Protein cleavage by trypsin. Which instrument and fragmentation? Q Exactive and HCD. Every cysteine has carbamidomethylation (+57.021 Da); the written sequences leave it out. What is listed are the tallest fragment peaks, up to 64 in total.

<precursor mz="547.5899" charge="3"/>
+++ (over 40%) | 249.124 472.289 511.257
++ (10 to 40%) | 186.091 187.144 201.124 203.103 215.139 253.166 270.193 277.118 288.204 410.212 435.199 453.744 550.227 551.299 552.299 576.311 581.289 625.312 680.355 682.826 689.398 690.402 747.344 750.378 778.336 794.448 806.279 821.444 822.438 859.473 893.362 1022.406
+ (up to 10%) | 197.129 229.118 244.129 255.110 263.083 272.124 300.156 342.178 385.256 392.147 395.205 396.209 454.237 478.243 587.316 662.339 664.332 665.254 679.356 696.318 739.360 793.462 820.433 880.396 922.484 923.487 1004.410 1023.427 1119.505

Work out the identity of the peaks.
y2 203.103, a2 249.124, b2 277.118, y3-NH3 342.178, b3 392.147, DRY internal 435.199, y7++ 453.744, y4 472.289, y8++ 511.257, DDRY internal 550.227, y5 587.316, y10++ 625.312, y11++ 682.826, y12++ 747.344, y6 750.378, y9-NH3 1119.505

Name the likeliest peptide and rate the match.
FEDLDDRYDLRPS (99%)